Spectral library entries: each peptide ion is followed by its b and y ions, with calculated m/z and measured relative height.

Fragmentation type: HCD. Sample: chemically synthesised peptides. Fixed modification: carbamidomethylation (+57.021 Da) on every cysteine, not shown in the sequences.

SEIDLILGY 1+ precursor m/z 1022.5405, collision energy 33
[
182.081, 3% y1
217.082, 42% b2
239.103, 4% y2
330.166, 22% b3
352.187, 5% y3
445.193, 100% b4
465.271, 1% y4
558.277, 68% b5
671.361, 14% b6
784.445, 1% b7
]

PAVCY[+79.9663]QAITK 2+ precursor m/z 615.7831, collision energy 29
[
147.113, 23% y1
169.097, 96% b2
248.160, 71% y2
268.166, 39% b3
361.245, 11% y3
428.196, 12% b4
432.282, 11% y4
482.204, 21% y7^2
531.738, 39% y8^2
560.340, 8% y5
567.257, 6% y9^2
671.226, 8% b5
799.284, 17% b6
803.370, 31% y6
870.322, 45% b7
963.401, 100% y7
983.406, 29% b8
1062.469, 91% y8
1084.453, 4% b9
1133.506, 52% y9
]

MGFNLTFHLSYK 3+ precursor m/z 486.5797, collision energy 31
[
147.113, 36% y1
189.069, 38% b2
310.176, 25% y2
324.179, 18% y5^2
336.138, 8% b3
397.208, 50% y3
397.713, 11% y6^2
448.237, 20% y7^2
450.181, 5% b4
504.779, 24% y8^2
510.292, 47% y4
561.801, 35% y9^2
563.265, 2% b5
635.335, 14% y10^2
647.351, 52% y5
663.846, 39% y11^2
794.420, 61% y6
895.467, 100% y7
1008.551, 32% y8
1122.594, 26% y9
]

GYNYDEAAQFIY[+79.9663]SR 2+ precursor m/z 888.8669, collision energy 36
[
175.119, 45% y1
221.092, 38% b2
262.151, 25% y2
335.135, 40% b3
505.181, 76% y3
618.265, 50% y4
765.333, 96% y5
964.429, 100% y7
1035.466, 82% y8
1164.509, 37% y9
1279.535, 54% y10
1442.599, 19% y11
]

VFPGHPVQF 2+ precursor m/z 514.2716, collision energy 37
[
166.086, 94% y1
247.144, 33% b2
294.145, 63% y2
391.203, 19% y7^2
393.213, 9% y3
490.266, 100% y4
538.277, 4% b5
627.325, 17% y5
635.330, 11% b6
684.346, 15% y6
781.399, 100% y7
928.468, 6% y8
]

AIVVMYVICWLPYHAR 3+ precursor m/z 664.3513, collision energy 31
[
175.119, 7% y1
185.128, 61% b2
246.156, 7% y2
284.197, 37% b3
322.169, 5% y5^2
383.215, 8% y3
383.265, 8% b4
546.278, 6% y4
551.766, 8% y8^2
608.308, 14% y9^2
643.331, 100% y5
657.842, 7% y10^2
739.374, 12% y11^2
756.415, 31% y6
804.894, 13% y12^2
903.963, 3% y14^2
942.494, 30% y7
1102.525, 52% y8
1215.609, 34% y9
1314.678, 8% y10
1477.741, 3% y11
]

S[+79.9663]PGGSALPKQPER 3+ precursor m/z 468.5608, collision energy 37
[
175.119, 41% y1
265.058, 2% b2
304.162, 3% y2
329.188, 13% y5^2
377.714, 21% y6^2
401.214, 53% y3
434.256, 3% y7^2
469.775, 2% y8^2
529.273, 36% y4
541.801, 6% y10^2
570.312, 9% y11^2
657.368, 17% y5
754.421, 100% y6
867.505, 6% y7
938.542, 4% y8
1139.617, 2% y11
]

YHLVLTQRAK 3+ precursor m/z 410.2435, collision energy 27
[
147.113, 9% y1
218.150, 4% y2
251.658, 3% y4^2
257.145, 1% b4^2
301.130, 100% b2
302.182, 15% y5^2
358.724, 28% y6^2
364.211, 3% b6^2
374.251, 10% y3
408.259, 25% y7^2
414.214, 41% b3
464.801, 82% y8^2
502.310, 42% y4
506.290, 4% b8^2
513.282, 37% b4
533.330, 52% y9^2
541.809, 4% b9^2
603.357, 70% y5
626.366, 13% b5
716.441, 53% y6
815.510, 18% y7
928.594, 4% y8
]

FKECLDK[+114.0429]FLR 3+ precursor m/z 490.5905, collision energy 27
[
175.119, 43% y1
218.139, 3% y3^2
276.171, 22% b2
288.203, 38% y2
339.208, 28% y4^2
396.722, 14% y5^2
397.181, 6% b6^2
405.213, 13% b3
435.271, 100% y3
518.250, 9% b7^2
533.279, 16% y7^2
565.244, 18% b4
591.784, 6% b8^2
597.800, 21% y8^2
661.848, 62% y9^2
677.409, 42% y4
792.436, 43% y5
793.355, 11% b6
905.520, 12% y6
]

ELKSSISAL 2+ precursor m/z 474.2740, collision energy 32
[
132.102, 100% y1
203.139, 46% y2
243.134, 3% b2
290.171, 6% y3
371.229, 4% b3
458.261, 8% b4
545.293, 7% b5
577.319, 1% y6
658.377, 7% b6
705.414, 9% y7
745.409, 8% b7
816.446, 5% b8
]

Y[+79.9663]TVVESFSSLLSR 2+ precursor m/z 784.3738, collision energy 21
[
175.119, 4% y1
262.151, 20% y2
345.085, 12% b2
375.235, 16% y3
444.153, 37% b3
488.319, 7% y4
543.221, 53% b4
562.801, 1% y10^2
575.351, 11% y5
612.335, 10% y11^2
662.383, 30% y6
672.264, 25% b5
759.296, 9% b6
809.452, 23% y7
896.484, 64% y8
906.365, 5% b7
993.396, 4% b8
1025.526, 100% y9
1124.595, 63% y10
1193.513, 5% b10
1223.663, 12% y11
1306.597, 6% b11
]